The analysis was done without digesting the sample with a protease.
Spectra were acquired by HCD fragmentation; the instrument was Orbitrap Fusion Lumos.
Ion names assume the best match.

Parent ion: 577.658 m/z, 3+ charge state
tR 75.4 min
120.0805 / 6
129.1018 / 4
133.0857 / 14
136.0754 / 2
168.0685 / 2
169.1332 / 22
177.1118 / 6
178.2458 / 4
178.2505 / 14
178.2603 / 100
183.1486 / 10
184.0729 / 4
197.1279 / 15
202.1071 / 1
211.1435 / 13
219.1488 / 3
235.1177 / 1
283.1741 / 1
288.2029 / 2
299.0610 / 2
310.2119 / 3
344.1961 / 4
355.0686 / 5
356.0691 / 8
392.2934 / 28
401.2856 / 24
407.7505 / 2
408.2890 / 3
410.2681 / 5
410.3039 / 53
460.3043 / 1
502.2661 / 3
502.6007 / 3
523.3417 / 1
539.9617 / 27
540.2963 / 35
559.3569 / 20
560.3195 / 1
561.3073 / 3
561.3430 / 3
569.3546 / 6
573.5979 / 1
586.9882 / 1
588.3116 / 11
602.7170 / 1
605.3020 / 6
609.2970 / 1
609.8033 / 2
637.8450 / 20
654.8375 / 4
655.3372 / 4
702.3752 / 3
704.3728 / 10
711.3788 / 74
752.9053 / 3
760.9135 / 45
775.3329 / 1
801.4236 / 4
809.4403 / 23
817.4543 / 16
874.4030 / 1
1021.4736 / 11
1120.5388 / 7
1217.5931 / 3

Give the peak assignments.
711.3788 = y12++, 760.9135 = y13++, 540.2963 = y14+++ iso1, 539.9617 = y14+++, 401.2856 = y3, 809.4403 = y14++, 637.8450 = y11++, 817.4543 = y7, 211.1435 = b2, 588.3116 = y10++, 183.1486 = a2, 120.0805 = Imm-F, 344.1961 = int. PVF, 310.2119 = b3, 702.3752 = y12-H2O++, 288.2029 = y2

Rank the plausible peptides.
LPVFVSRDPGFDLRL
Match probability: 99%